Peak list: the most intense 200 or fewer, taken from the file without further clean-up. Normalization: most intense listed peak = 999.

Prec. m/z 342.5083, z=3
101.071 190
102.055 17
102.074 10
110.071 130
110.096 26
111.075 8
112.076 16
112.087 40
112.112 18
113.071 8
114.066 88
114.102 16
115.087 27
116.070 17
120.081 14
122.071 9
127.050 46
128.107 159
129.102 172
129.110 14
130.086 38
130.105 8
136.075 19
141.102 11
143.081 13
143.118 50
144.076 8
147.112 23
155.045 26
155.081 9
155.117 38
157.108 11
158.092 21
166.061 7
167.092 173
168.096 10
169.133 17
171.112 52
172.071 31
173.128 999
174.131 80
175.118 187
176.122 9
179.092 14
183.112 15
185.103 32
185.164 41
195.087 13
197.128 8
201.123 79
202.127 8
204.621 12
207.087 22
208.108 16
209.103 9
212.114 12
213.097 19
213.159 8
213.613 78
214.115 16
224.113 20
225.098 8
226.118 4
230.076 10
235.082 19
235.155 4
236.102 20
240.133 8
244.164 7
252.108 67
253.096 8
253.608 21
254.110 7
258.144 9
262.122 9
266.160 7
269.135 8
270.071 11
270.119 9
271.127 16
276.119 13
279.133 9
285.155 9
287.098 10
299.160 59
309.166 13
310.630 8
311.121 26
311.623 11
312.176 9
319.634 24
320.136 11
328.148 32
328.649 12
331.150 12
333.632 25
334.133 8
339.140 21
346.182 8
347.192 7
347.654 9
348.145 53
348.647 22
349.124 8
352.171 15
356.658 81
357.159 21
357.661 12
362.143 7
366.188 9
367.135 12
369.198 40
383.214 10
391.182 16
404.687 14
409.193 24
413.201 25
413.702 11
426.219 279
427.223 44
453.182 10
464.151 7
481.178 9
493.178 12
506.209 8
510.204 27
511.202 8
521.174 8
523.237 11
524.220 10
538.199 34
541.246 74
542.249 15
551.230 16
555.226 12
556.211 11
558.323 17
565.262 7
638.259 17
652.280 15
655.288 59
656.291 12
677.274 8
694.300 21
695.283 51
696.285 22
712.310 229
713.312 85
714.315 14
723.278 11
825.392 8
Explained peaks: 175.118 -> y1 +R; 369.198 -> y2 +H[+57.0215]; 185.103 -> y2²⁺; 426.219 -> y3 +G; 213.613 -> y3²⁺; 541.246 -> y4 +D; 271.127 -> y4²⁺; 655.288 -> y5 +N; 328.148 -> y5²⁺; 712.310 -> y6 +G; 356.658 -> y6²⁺; 825.392 -> y7 +L; 413.201 -> y7²⁺; 201.123 -> b2 +TV; 157.108 -> y1-H2O; 158.092 -> y1-NH3; 352.171 -> y2-NH3; 409.193 -> y3-NH3; 523.237 -> y4-H2O; 524.220 -> y4-NH3; 262.122 -> y4-H2O²⁺; 638.259 -> y5-NH3; 319.634 -> y5-NH3²⁺; 694.300 -> y6-H2O; 695.283 -> y6-NH3; 347.654 -> y6-H2O²⁺; 348.145 -> y6-NH3²⁺; 404.687 -> y7-NH3²⁺; 183.112 -> b2-H2O; 173.128 -> a2; 143.118 -> LG-CO internal; 144.076 -> GN-CO internal; 171.112 -> LG internal; 172.071 -> GN internal; 185.164 -> VL-CO internal; 213.159 -> VL internal; 224.113 -> GH[+57.0215]-CO internal; 230.076 -> ND internal; 252.108 -> GH[+57.0215] internal; 285.155 -> LGN internal; 287.098 -> GND internal; 367.135 -> DGH[+57.0215] internal; 481.178 -> NDGH[+57.0215] internal; 110.071 -> Imm-H; 112.087 -> Imm-R-NH3; 111.075 -> Imm-H 13C; 174.131 -> a2 13C; 176.122 -> y1 13C; 202.127 -> b2 13C; 214.115 -> y3²⁺ 13C; 320.136 -> y5-NH3²⁺ 13C; 328.649 -> y5²⁺ 13C; 348.647 -> y6-NH3²⁺ 13C; 357.159 -> y6²⁺ 13C; 357.661 -> y6²⁺ 13C2; 413.702 -> y7²⁺ 13C; 427.223 -> y3 13C; 542.249 -> y4 13C; 656.291 -> y5 13C; 696.285 -> y6-NH3 13C; 713.312 -> y6 13C; 714.315 -> y6 13C2
Proposed sequence: TVLGNDGH[+57.0215]R
Probability correct: 90%
Modified residues: carbamidomethylation on H8 | Molecular formula: C41H68N16O15 | Monoisotopic mass: 1024.5050 Da | Intensity explained: 63% | Measured neutral mass: 1024.503 Da | Residues whose order the peaks leave open: T1-V2

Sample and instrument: Source organism: Rattus norvegicus. Sample details: method: nanoLC-MS/MS, data-dependent acquisition, label-free. The protease used was trypsin.